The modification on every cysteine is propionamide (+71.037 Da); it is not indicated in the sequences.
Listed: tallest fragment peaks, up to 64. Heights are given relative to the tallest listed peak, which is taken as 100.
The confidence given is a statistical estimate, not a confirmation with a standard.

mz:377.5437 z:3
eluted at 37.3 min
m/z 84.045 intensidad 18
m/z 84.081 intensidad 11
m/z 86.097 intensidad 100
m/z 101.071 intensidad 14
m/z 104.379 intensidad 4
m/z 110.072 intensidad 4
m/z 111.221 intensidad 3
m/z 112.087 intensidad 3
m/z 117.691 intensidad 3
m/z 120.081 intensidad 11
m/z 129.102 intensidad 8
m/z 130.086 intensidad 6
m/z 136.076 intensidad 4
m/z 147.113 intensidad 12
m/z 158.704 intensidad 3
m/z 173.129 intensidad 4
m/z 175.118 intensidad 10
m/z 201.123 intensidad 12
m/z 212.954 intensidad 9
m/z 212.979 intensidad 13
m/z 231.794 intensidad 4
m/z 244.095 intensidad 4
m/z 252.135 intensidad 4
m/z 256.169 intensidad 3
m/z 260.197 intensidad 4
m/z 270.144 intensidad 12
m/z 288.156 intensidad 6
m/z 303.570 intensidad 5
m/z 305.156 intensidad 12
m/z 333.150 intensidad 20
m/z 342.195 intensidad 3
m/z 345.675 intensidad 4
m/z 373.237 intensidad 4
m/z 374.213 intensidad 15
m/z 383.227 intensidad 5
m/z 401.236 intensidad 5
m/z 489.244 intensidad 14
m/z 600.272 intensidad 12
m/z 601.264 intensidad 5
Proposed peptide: ISSLLQDAQR
Certainty: secure, 99%
Other contenders: none close
PTMs: none
Formula: C47H83N15O17
Calculated monoisotopic mass: 1129.6091 Da
Precursor mass error: +0.1 ppm
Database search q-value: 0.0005
Protein match: Formimidoyltransferase-cyclodeaminase (FTCD, A0A3Q1MBB6)
Protein positions: 602-611
Precursor neutral mass: 1129.609 Da
Residues the ladder does not order: I1-S2, L5-Q6, A8-Q9
Peak assignments: y1 175.118 | y3 374.213 | y4 489.244 | b2 201.123 | b3 288.156 | b4 401.236 | y5-NH3 600.272 | b3-H2O 270.144 | b4-H2O 383.227 | a2 173.129 | Imm-Q-NH3 84.045 | Imm-L/I 86.097 | Imm-Q 101.071 | Imm-R-NH3 112.087

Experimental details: The material is from Bos taurus. Sample conditions: strain: German Holstein; material: kidney cortex and medulla; medium: total mixed ration, 15% crude protein. Digest: trypsin. Acquisition was done on Q Exactive HF.